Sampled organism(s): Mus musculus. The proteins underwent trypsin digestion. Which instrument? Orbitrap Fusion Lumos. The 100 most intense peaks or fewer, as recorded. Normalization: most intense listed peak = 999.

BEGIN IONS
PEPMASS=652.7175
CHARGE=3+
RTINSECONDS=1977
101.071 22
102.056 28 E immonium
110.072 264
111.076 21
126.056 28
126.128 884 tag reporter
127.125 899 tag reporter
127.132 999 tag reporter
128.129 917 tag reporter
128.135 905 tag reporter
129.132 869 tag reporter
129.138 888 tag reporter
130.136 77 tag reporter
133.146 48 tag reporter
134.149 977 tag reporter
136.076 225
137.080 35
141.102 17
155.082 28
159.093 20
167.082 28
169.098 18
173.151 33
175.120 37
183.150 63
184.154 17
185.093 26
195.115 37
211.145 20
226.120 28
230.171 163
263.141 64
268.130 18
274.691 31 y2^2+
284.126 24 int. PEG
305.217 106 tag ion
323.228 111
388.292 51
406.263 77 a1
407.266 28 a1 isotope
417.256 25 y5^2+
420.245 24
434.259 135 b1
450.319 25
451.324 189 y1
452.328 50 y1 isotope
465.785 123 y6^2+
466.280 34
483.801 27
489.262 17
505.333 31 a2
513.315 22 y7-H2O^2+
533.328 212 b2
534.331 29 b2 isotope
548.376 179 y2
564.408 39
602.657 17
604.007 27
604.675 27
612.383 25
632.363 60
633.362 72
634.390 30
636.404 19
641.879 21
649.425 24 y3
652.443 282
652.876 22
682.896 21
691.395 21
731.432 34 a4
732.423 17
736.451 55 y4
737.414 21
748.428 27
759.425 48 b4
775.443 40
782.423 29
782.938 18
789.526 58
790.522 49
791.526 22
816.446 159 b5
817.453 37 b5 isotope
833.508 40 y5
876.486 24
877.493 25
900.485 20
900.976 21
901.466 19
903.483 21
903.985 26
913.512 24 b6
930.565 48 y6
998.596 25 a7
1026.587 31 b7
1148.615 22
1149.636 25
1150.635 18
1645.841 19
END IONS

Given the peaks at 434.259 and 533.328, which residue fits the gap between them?
Delta = 99.069; match: valine (V) (residue mass 99.068).

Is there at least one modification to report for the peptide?
Yes. Present: a TMTpro tag on the N-terminus and a TMTpro tag on K13.

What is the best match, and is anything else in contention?
#1 [TMTpro]-EVPEGPIPPSTPK[TMTpro] (99%)

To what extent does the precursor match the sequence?
m/z (calc) = 652.7148; error = +4.2 ppm.

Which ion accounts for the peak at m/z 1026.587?
The peak at m/z 1026.587 is assigned to b7, which represents the first 7 residues (EVPEGPI), charge 1+.